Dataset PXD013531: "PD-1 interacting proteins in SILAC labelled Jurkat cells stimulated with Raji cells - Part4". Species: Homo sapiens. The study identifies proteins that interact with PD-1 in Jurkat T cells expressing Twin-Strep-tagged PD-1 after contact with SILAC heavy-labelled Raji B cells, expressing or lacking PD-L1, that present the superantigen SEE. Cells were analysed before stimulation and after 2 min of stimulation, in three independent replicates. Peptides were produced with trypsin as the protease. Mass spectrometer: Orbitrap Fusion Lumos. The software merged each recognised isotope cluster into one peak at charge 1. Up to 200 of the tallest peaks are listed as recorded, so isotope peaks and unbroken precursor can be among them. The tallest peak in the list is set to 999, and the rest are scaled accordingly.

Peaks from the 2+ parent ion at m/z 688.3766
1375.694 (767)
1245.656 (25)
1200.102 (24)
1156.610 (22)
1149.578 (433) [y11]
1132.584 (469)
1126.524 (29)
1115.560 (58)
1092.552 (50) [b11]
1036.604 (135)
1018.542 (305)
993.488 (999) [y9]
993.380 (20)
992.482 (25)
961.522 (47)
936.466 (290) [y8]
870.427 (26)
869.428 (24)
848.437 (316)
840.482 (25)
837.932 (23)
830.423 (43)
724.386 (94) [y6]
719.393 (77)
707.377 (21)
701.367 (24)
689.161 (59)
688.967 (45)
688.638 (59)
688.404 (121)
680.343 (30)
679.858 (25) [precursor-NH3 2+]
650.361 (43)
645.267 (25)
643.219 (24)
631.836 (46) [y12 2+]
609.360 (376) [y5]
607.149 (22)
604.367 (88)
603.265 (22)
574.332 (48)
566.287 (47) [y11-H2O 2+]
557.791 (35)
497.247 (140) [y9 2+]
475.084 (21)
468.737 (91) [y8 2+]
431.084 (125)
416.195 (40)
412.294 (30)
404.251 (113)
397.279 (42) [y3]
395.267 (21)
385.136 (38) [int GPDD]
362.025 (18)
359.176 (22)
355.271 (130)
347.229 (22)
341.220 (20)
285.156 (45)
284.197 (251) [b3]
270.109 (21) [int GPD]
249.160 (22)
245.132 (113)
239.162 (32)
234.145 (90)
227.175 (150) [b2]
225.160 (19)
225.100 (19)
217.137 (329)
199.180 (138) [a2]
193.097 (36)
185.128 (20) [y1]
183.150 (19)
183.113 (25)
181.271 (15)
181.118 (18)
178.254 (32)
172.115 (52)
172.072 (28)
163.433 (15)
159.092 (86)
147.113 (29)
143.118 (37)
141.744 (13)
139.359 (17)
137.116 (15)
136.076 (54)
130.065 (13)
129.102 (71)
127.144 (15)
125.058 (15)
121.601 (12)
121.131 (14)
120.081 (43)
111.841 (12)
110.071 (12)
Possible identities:
1) ILGVGPDDPDLVR[+10.0083] 0.99
Precursor mass error: +0.3 ppm; Matched intensity: 39%; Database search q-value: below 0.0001; Source protein: Lanosterol synthase (LSS, P48449); Location: 163-175